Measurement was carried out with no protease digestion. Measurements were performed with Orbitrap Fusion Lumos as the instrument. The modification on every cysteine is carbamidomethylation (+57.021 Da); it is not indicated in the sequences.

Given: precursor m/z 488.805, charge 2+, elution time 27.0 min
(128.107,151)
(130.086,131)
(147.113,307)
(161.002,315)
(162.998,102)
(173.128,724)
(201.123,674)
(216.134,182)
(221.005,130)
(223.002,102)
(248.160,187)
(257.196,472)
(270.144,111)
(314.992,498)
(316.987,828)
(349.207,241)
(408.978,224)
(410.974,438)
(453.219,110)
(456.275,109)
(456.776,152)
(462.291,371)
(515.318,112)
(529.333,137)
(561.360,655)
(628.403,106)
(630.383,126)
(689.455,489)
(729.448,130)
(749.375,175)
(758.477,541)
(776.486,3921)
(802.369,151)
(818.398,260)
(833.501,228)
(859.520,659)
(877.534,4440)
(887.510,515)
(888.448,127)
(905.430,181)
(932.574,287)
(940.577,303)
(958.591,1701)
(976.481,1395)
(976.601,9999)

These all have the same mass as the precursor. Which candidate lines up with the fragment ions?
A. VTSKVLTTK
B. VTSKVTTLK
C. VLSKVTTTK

VTSKVLTTK, listed as A.

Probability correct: 99%
Assigned peaks:
y1-NH3: 130.086
y1: 147.113
a2: 173.128
b2: 201.123
internal SK: 216.134
y2: 248.160
b3-H2O: 270.144
y3: 349.207
y4: 462.291
b5: 515.318
y5: 561.360
b6: 628.403
y6: 689.455
b7: 729.448
y7-H2O: 758.477
y7: 776.486
y8-H2O: 859.520
y8: 877.534
precursor: 976.601